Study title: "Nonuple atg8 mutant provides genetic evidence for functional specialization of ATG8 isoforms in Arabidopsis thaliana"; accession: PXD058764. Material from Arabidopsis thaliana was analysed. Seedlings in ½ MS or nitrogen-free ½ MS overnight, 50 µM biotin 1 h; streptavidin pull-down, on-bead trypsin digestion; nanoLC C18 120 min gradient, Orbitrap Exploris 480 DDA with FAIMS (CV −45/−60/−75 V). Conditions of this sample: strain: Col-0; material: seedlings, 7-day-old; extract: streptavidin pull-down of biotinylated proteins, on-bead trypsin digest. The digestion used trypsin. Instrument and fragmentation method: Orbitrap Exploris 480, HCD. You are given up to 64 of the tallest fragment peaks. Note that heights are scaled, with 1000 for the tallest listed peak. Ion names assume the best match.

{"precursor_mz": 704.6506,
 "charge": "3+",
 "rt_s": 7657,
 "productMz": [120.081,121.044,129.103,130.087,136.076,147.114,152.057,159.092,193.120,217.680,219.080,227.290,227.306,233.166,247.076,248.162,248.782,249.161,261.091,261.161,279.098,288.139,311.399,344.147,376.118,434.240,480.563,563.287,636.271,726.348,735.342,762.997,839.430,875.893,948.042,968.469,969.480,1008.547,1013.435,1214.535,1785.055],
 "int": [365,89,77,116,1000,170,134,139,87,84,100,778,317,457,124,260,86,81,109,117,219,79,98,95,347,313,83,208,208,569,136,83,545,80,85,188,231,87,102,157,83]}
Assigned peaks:
120.081	Imm-F
129.103	y1-18
130.087	y1-17
136.076	Imm-Y
147.114	y1
159.092	Imm-W
219.080	int. MD-28
233.166	a2
247.076	int. MD
248.162	y2
261.091	int. ME
261.161	b2
279.098	int. YD
344.147	int. DEV
376.118	int. MDE
434.240	y3
563.287	y4
636.271	b5
726.348	y5
735.342	b6
839.430	y6
968.469	y7
969.480	y7 M+1
1013.435	b8
1214.535	y9
Leading candidate: FIMDEVYDMELYEWTK
Estimated confidence: very high, 99%
Other possibilities: none found
Mods: none; Error: +1.5 ppm; Bond coverage: 12 of 15; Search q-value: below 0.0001; Order taken from the database: F1-I2, M3-E5